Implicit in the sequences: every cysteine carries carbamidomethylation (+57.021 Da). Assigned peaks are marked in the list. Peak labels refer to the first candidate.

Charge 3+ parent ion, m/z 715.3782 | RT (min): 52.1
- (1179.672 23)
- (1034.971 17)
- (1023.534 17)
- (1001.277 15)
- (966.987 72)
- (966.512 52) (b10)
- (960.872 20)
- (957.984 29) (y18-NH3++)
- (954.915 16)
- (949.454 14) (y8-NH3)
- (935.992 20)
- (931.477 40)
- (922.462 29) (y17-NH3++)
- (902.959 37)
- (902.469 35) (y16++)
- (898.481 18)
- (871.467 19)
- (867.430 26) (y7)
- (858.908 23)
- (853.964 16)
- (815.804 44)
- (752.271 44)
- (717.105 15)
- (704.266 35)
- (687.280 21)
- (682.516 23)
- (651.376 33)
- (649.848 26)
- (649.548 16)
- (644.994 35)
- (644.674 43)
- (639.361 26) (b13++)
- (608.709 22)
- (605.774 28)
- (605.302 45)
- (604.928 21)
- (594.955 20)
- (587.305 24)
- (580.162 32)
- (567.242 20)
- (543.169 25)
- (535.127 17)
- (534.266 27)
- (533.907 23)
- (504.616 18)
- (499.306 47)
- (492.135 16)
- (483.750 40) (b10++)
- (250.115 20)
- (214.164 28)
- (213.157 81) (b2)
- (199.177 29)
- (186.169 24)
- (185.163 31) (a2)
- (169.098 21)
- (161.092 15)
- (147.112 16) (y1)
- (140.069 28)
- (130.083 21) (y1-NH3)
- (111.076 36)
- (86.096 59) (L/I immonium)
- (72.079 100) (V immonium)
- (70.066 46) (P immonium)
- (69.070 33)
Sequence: VIAGPGDKPMIVVNYKGEEK
Probability: 85%
Modified residues: none; Calculated mass: 2143.1347 Da; Mass error: -10.2 ppm; Explained intensity: 32%; Order not fixed by the main ion series: V1-I2, A3-G4, P5-M10, I11-V13, N14-E19

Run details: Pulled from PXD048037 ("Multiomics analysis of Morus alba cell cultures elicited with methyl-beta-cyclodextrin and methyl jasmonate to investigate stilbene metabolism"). Sample species: Morus alba. The protease here was trypsin. The spectra come from 6550 iFunnel Q-TOF LC/MS, and fragmentation was by CID.